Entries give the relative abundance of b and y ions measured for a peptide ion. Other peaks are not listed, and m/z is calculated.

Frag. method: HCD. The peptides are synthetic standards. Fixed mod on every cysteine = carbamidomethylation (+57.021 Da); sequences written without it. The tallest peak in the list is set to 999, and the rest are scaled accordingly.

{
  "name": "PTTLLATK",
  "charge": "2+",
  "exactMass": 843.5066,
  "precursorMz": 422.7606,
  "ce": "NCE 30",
  "data": [[147.1128,999,"y1"],[199.1077,11,"b2"],[248.1605,934,"y2"],[413.2395,314,"b4"],[432.2816,744,"y4"],[597.3607,215,"b6"],[698.4083,58,"b7"]]
}

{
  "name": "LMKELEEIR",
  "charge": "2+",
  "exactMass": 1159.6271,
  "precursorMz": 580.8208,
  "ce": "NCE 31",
  "data": [[175.1190,159,"y1"],[245.1318,108,"b2"],[288.2030,252,"y2"],[417.2456,70,"y3"],[458.7585,838,"y7++"],[502.2694,148,"b4"],[524.2788,351,"y8++"],[546.2882,198,"y4"],[615.3535,19,"b5"],[659.3723,531,"y5"],[788.4149,999,"y6"],[873.4387,47,"b7"],[916.5098,888,"y7"],[1047.5503,114,"y8"]]
}

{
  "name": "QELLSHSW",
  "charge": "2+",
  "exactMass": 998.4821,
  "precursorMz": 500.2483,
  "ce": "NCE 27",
  "data": [[205.0972,206,"y1"],[258.1085,203,"b2"],[292.1292,331,"y2"],[315.1557,73,"y5++"],[354.6874,27,"b6++"],[371.1925,85,"b3"],[371.6978,173,"y6++"],[398.2034,136,"b7++"],[429.1881,201,"y3"],[516.2201,999,"y4"],[629.3042,757,"y5"],[708.3675,18,"b6"],[742.3882,497,"y6"],[795.3995,90,"b7"],[871.4308,84,"y7"]]
}

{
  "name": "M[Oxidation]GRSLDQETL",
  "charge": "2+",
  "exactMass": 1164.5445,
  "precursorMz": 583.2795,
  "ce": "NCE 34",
  "data": [[132.1019,276,"y1"],[205.0641,9,"b2"],[233.1496,682,"y2"],[281.1443,11,"b5++"],[338.6578,120,"b6++"],[361.1653,56,"b3"],[402.6871,232,"b7++"],[448.1973,52,"b4"],[467.2084,143,"b8++"],[517.7322,68,"b9++"],[561.2814,238,"b5"],[676.3083,999,"b6"],[804.3669,685,"b7"],[933.4095,684,"b8"],[1018.5164,15,"y9"],[1034.4572,84,"b9"]]
}

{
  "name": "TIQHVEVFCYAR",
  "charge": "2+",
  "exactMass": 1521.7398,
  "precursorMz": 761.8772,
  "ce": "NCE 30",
  "data": [[175.1190,79,"y1"],[215.1390,158,"b2"],[246.1561,40,"y2"],[343.1976,139,"b3"],[409.2194,47,"y3"],[480.2565,319,"b4"],[569.2501,114,"y4"],[579.3250,254,"b5"],[590.7820,559,"y9++"],[654.8113,160,"y10++"],[708.3675,96,"b6"],[711.3533,36,"y11++"],[716.3185,305,"y5"],[807.4359,58,"b7"],[815.3868,261,"y6"],[944.4294,999,"y7"],[954.5043,24,"b8"],[1043.4979,729,"y8"],[1114.5350,16,"b9"],[1180.5568,456,"y9"],[1308.6154,162,"y10"],[1348.6354,6,"b11"]]
}

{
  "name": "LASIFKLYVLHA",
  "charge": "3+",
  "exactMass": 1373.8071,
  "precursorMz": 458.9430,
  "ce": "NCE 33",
  "data": [[185.1284,389,"b2"],[227.1139,999,"y2"],[272.1605,116,"b3"],[340.1979,306,"y3"],[422.2580,135,"y7++"],[439.2664,157,"y4"],[495.7922,185,"y8++"],[552.3342,74,"y9++"],[595.8502,231,"y10++"],[602.3297,350,"y5"],[631.3688,155,"y11++"],[660.4079,59,"b6"],[715.4138,601,"y6"],[773.4920,25,"b7"],[843.5087,276,"y7"],[990.5771,241,"y8"],[1035.6238,96,"b9"]]
}

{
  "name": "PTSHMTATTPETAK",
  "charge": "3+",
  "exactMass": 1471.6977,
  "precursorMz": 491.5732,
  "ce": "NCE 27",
  "data": [[147.1128,69,"y1"],[199.1077,52,"b2"],[212.1030,54,"b4++"],[218.1499,45,"y2"],[273.1501,315,"y5++"],[277.6232,133,"b5++"],[319.1976,113,"y3"],[323.6740,76,"y6++"],[328.1471,462,"b6++"],[363.6656,226,"b7++"],[414.1895,90,"b8++"],[423.1987,283,"b4"],[448.2402,28,"y4"],[464.7133,58,"b9++"],[545.2930,999,"y5"],[554.2391,93,"b5"],[577.7610,20,"b11++"],[594.2899,82,"y11++"],[637.8059,69,"y12++"],[646.3406,275,"y6"],[655.2868,57,"b6"],[688.3297,365,"y13++"],[726.3239,130,"b7"],[747.3883,415,"y7"],[818.4254,373,"y8"],[827.3716,93,"b8"],[919.4731,262,"y9"],[928.4193,65,"b9"],[1050.5135,45,"y10"]]
}

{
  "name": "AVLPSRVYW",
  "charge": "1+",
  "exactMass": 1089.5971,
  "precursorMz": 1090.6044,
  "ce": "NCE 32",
  "data": [[171.1128,133,"b2"],[284.1969,221,"b3"],[624.3828,999,"b6"],[723.4512,274,"b7"],[807.4148,526,"y6"],[886.5145,635,"b8"]]
}

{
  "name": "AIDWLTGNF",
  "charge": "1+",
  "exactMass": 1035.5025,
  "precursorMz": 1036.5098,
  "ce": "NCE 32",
  "data": [[166.0863,16,"y1"],[185.1284,235,"b2"],[280.1292,127,"y2"],[300.1554,999,"b3"],[337.1506,50,"y3"],[438.1983,112,"y4"],[486.2347,805,"b4"],[551.2824,72,"y5"],[599.3188,202,"b5"],[700.3665,104,"b6"],[737.3617,15,"y6"],[757.3879,35,"b7"],[871.4308,28,"b8"]]
}

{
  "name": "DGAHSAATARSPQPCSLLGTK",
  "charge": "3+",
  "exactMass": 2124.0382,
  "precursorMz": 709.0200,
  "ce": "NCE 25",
  "data": [[147.1128,156,"y1"],[173.0557,45,"b2"],[305.1819,130,"y3"],[381.1517,379,"b4"],[468.1837,179,"b5"],[513.2416,83,"b11++"],[539.2208,101,"b6"],[610.2579,92,"b7"],[625.7972,111,"b13++"],[674.3237,80,"b14++"],[758.4011,233,"y14++"],[793.9196,437,"y15++"],[829.4382,478,"y16++"],[854.3970,83,"b17++"],[872.9542,999,"y17++"],[875.4655,136,"y8"],[939.4498,121,"b19++"],[941.4836,186,"y18++"],[989.9736,84,"b20++"]]
}

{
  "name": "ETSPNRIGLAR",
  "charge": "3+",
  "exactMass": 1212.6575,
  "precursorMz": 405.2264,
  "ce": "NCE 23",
  "data": [[175.1190,36,"y1"],[231.0975,32,"b2"],[246.1561,53,"y2"],[343.2270,45,"y6++"],[359.2401,72,"y3"],[400.2485,228,"y7++"],[416.2616,328,"y4"],[448.7749,999,"y8++"],[492.2909,799,"y9++"],[529.3456,39,"y5"],[542.8147,77,"y10++"]]
}